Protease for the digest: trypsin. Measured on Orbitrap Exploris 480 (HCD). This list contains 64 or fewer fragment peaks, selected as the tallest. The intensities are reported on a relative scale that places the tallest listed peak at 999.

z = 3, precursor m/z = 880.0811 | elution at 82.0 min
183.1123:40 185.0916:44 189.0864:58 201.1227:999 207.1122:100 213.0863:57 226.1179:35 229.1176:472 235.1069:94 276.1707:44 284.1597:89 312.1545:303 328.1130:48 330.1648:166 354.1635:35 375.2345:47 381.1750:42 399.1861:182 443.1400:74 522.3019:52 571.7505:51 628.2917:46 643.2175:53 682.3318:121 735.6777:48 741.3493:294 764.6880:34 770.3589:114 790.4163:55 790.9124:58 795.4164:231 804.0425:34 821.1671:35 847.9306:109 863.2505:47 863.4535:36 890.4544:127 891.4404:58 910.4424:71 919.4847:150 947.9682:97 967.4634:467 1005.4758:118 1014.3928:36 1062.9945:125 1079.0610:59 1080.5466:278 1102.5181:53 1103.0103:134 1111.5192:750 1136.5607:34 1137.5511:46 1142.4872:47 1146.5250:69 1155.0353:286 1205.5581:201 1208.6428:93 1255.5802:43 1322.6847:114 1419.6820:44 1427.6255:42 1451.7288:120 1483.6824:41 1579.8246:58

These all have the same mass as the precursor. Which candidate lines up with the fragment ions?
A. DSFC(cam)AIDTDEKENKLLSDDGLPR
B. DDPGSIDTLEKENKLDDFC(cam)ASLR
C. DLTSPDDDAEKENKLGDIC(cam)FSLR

Answer: C
Number of matched b and y ions: 0 for A, 2 for B and 21 for C.

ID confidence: 99%
Fragment matches: y3 375.23; y4 522.30; y5 682.33; y6 795.42; y7 910.44; y8 967.46; y9 1080.55; y10 1208.64; y11 1322.68; y12 1451.73; y13 1579.82; y13 2+ 790.42; y15 2+ 890.45; y16 2+ 947.97; y17 2+ 1005.48; y18 2+ 1062.99; y19 2+ 1111.52; y20 2+ 1155.04; y20 3+ 770.36; y21 2+ 1205.56; y21 3+ 804.04; b2 229.12; b3 330.16; y19-H2O 2+ 1102.52; y19-NH3 2+ 1103.01; y20-NH3 2+ 1146.53; b3-H2O 312.15; b4-H2O 399.19; a2 201.12; internal SP 185.09; internal TS 189.09; internal FS-CO 207.11; internal PD 213.09; internal FS 235.11; internal PDD 328.11; internal PDDD 443.14; internal PDDDAE 643.22; y13 2+ isotope 790.91